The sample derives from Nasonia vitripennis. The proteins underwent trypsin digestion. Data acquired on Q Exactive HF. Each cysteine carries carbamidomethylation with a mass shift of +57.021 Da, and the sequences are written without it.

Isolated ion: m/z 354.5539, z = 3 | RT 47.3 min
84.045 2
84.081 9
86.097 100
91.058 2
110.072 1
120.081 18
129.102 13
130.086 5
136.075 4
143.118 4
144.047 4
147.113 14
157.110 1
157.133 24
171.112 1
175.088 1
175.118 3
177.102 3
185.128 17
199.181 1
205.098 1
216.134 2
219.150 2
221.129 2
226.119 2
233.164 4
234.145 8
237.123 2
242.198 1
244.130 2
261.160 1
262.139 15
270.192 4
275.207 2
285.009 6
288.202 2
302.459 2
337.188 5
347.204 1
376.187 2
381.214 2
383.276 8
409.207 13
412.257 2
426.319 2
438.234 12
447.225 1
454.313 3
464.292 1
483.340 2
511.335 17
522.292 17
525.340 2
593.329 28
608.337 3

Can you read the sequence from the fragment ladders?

A precursor at m/z 354.5539 with charge 3+ means a neutral mass of 1060.640 Da.

y ions: C-terminus first, starting mass water plus a proton (19.018):
y1 147.113: +128.095 = K
y2 234.145: +87.032 = S
y3 381.214: +147.069 = F
y4 438.234: +57.020 = G
y6 608.337: +170.103 = tentatively A + V, or G + L/I, order unknown
Last y ion to whole peptide (MH+): 453.31 = a stretch of undetermined residues

The b ions, taken from the N-terminus, build up from a proton (1.007):
b2 270.192: +269.185 = tentatively L/I + R, order unknown
b3 383.276: +113.084 = L/I
b4 454.313: +71.037 = A
b5 511.335: +57.022 = G

Across the two ladders, b 511.335 to the complement of y 438.234: 113.09 = L/I

Partial sequence: <269.185>LAGLGFSK. Any L could be I.

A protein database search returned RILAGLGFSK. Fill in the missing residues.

Gap 269.185 -> RI (269.185)
Peptide mass: 1060.639 Da (calculated).

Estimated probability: 99%
Fragment assignments: [(84.081, "K-NH3 immonium"), (86.097, "L/I immonium"), (120.081, "F immonium"), (129.102, "y1-H2O"), (130.086, "y1-NH3"), (143.118, "internal GL-CO"), (147.113, "y1"), (157.133, "internal LA-CO"), (171.112, "internal GL"), (177.102, "internal GF-CO"), (185.128, "internal LA"), (205.098, "internal GF"), (216.134, "y2-H2O"), (219.150, "b4-NH3 2+"), (234.145, "y2"), (242.198, "a2"), (270.192, "b2"), (381.214, "y3"), (383.276, "b3"), (426.319, "a4"), (438.234, "y4"), (454.313, "b4"), (483.340, "a5"), (511.335, "b5"), (608.337, "y6")]